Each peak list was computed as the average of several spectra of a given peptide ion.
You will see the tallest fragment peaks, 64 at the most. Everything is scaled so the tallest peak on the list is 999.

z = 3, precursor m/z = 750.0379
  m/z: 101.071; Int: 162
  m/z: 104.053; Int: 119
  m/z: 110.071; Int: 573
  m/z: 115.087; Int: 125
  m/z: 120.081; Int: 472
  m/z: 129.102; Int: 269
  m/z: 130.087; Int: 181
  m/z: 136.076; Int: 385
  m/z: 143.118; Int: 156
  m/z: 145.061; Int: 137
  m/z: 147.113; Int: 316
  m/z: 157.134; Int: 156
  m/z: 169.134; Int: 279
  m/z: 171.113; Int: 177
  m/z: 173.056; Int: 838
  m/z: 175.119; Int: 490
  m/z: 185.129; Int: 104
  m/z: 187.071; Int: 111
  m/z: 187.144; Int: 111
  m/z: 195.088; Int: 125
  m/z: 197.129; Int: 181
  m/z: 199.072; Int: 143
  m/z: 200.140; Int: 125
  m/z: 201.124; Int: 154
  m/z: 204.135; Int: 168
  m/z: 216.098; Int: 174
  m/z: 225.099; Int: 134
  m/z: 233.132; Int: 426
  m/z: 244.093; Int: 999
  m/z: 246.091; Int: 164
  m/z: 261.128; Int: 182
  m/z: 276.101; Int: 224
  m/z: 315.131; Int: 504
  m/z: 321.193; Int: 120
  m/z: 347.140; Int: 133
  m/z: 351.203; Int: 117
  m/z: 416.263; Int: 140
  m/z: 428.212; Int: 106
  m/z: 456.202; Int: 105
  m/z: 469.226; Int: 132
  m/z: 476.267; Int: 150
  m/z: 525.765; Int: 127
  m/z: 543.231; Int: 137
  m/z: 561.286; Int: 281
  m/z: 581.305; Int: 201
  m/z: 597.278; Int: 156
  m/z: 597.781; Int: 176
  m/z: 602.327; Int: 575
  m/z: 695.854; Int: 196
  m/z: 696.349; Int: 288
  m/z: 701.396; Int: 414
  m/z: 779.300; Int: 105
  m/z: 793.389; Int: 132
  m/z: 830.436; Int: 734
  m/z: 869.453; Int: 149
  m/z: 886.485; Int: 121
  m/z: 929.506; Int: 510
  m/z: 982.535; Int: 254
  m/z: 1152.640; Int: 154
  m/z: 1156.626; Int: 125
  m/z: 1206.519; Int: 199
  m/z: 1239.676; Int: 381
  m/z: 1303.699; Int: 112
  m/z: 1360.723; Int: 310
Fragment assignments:
- y1, 175.12
- y3, 416.26
- y5, 602.33
- y6, 701.40
- y6 2+, 351.20
- y7, 830.44
- y8, 929.51
- y10, 1156.63
- y11, 1303.70
- y12, 1360.72
- b2, 173.06
- b3, 244.09
- b4, 315.13
- b5, 428.21
- b12, 1206.52
- a2, 145.06
- a3, 216.10
- int LG-CO, 143.12
- int AL-CO, 157.13
- int LG, 171.11
- int AL, 185.13
- int GE, 187.07
- int HG, 195.09
- int HGFN, 456.20
- imm Q, 101.07
- imm H, 110.07
- imm F, 120.08
- imm Y, 136.08
Putative IDs: {"DGAALGYS[Oxidation]HGFNIVEVGEQIR": "99%"}
Modifications: oxidation on S8; Protein: Ketol-acid reductoisomerase (NADP(+)) (ilvC, P05793); Species: Escherichia coli; Order not fixed by the main ion series: D1-G2, G6-H9, G17-E18, Q19-I20

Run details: Derived from Escherichia coli. The method of fragmentation was HCD.